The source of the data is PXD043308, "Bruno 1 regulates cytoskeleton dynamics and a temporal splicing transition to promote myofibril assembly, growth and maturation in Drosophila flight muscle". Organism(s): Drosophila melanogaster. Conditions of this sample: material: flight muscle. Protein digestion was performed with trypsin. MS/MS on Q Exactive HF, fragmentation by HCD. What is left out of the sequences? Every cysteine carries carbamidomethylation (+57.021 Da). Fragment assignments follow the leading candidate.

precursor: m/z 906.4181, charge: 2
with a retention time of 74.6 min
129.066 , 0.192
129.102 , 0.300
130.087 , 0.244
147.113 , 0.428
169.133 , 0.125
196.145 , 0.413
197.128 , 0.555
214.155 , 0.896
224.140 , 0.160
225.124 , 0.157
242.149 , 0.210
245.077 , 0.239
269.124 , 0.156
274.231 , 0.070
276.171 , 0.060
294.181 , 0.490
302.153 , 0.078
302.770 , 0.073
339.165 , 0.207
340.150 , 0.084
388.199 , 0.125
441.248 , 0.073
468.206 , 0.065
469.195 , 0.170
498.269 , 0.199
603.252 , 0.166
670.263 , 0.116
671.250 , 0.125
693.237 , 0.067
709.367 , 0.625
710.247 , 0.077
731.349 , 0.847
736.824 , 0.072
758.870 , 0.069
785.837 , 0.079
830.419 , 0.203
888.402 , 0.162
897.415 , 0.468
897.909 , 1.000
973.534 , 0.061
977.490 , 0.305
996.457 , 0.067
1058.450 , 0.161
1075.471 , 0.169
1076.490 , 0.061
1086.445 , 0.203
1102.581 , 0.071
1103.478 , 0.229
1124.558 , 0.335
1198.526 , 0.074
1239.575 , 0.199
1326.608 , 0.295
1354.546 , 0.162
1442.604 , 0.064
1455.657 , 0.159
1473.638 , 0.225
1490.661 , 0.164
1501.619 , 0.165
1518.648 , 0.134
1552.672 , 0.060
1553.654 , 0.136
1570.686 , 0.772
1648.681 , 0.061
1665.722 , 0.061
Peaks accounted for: none made
Best candidate: no reliable match
Precursor neutral mass: 1810.822 Da